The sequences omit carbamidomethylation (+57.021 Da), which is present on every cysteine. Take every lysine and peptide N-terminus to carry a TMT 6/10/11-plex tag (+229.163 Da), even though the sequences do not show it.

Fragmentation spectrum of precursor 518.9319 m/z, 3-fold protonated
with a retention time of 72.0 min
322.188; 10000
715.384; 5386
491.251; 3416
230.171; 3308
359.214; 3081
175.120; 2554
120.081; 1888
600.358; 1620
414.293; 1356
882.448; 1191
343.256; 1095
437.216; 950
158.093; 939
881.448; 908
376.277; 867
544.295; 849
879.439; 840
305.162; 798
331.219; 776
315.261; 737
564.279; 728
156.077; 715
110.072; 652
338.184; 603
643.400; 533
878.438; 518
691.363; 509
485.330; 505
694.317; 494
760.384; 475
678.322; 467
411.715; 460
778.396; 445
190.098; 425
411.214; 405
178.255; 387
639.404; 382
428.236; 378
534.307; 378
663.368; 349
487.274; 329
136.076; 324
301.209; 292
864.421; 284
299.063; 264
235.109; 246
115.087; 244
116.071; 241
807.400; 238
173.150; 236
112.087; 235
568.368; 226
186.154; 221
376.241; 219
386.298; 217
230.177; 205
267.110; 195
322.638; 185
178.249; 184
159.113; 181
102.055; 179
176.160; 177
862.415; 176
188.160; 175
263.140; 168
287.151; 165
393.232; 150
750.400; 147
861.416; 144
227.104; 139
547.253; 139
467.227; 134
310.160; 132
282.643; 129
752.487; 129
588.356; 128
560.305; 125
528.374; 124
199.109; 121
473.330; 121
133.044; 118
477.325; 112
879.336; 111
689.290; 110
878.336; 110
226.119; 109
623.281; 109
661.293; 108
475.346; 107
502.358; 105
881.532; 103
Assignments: y(1) at 175.120 | y(2) at 338.184 | y(3) at 467.227 | y(4) at 564.279 | y(4)++ at 282.643 | y(5) at 678.322 | y(7) at 864.421 | b(1) at 359.214 | b(2) at 487.274 | b(3) at 544.295 | b(4) at 691.363 | b(5) at 778.396 | y(1)-NH3 at 158.093 | y(4)-NH3 at 547.253 | y(5)-NH3 at 661.293 | b(5)-H2O at 760.384 | a(1) at 331.219 | a(4) at 663.368 | a(5) at 750.400 | immonium E at 102.055 | immonium R-NH3 at 112.087 | immonium F at 120.081 | immonium Y at 136.076 | whole tag at 230.171
Assignment: EQGFSVNPEYR
Reliability: confident, 99%
Modifications: only the fixed ones | Molecular formula: C66[13C]4H104N17[15N]O22 | Theoretical neutral mass: 1553.7677 Da | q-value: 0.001 | Protein's organism: Desulfitobacterium hafniense

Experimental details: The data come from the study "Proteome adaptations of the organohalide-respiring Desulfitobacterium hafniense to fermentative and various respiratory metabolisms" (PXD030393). Sample: Desulfitobacterium hafniense DCB-2. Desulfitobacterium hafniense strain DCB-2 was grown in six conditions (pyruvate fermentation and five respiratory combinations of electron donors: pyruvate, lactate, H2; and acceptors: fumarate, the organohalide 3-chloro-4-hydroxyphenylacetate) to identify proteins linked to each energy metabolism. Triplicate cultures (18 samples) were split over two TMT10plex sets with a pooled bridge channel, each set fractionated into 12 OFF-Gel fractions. The sample: strain: DCB-2; material: cells; extract: OFF-Gel peptide fraction; fraction: 02. Protease: trypsin. Spectra were acquired by HCD fragmentation; the instrument was Orbitrap Fusion Lumos.